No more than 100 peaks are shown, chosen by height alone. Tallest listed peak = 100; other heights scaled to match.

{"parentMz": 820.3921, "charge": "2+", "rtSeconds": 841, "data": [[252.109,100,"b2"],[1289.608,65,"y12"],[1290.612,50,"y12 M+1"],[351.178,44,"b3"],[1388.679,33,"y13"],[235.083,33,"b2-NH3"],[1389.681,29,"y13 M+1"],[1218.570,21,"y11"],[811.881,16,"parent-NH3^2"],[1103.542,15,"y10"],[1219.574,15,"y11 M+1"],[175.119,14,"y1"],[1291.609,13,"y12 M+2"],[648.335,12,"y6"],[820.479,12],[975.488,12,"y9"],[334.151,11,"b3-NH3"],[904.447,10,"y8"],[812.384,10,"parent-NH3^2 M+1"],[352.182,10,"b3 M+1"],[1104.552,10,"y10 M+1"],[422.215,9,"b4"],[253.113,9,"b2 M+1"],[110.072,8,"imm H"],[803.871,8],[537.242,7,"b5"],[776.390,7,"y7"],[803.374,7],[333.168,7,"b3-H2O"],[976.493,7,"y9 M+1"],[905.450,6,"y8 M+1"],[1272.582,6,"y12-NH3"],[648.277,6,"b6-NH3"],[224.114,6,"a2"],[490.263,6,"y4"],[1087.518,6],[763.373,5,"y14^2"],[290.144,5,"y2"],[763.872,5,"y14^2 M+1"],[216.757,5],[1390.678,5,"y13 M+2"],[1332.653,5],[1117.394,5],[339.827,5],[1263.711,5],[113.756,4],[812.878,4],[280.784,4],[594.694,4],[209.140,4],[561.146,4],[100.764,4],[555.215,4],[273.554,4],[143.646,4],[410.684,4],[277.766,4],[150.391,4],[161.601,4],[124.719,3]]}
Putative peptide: NHVADQAQQSATVDR - 99%
Mods: none
Calculated mass: 1638.7710 Da
Error: -0.8 ppm
Intensity explained: 84%
Backbone bonds with an ion: 12 of 14
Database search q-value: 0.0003
Protein: ATP synthase subunit b-delta (atpFH, P9WPV3)
Protein positions: 135-149
Neutral mass: 1638.770 Da
Stretches of unproven order: S10-A11, T12-V13

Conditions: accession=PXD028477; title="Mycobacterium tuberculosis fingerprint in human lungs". The study covers Homo sapiens and Mycobacterium tuberculosis H37Rv. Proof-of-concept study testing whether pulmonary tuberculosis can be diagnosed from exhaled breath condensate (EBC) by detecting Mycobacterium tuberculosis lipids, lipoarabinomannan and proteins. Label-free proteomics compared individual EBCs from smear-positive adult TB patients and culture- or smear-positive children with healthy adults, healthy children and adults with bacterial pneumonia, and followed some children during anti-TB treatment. Sample conditions: material: exhaled breath condensate; extract: total protein, trypsin digest. The proteins underwent trypsin digestion. Instrument: Q Exactive HF-X.